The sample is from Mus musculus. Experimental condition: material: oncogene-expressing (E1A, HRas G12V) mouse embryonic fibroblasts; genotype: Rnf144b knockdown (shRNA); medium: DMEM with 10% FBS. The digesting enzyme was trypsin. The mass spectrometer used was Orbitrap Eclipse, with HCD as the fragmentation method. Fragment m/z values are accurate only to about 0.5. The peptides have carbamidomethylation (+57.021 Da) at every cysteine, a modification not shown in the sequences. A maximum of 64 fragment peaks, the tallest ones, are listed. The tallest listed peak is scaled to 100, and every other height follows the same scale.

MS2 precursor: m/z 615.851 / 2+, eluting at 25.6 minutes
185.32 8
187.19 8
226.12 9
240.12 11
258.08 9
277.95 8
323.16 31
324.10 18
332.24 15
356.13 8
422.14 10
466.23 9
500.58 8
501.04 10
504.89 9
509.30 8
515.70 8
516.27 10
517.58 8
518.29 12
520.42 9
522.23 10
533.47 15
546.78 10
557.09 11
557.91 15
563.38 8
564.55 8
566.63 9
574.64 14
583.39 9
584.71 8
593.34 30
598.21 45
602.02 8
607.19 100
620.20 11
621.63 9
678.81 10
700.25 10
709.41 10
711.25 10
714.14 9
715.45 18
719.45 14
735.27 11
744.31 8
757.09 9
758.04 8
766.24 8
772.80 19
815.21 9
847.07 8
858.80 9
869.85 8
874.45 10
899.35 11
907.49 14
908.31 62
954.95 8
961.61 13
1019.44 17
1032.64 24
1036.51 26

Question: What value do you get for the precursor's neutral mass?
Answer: 1229.687 Da, obtained as 2 × (m/z − 1.00728).

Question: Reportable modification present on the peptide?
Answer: No, there is none to report.

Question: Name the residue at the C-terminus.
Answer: The residue is lysine (K).

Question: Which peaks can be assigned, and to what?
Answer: 516.27: y5, 607.19: precursor-H2O²⁺, 700.25: y7, 715.45: b7

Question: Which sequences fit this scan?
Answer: RFVAGALGPTNK
Estimated probability: 0.95

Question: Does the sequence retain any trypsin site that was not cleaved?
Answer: 1, located after R1.

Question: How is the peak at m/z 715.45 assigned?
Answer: m/z 715.45 = b7; the first 7 residues (RFVAGAL), charge 1+.

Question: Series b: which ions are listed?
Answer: b7.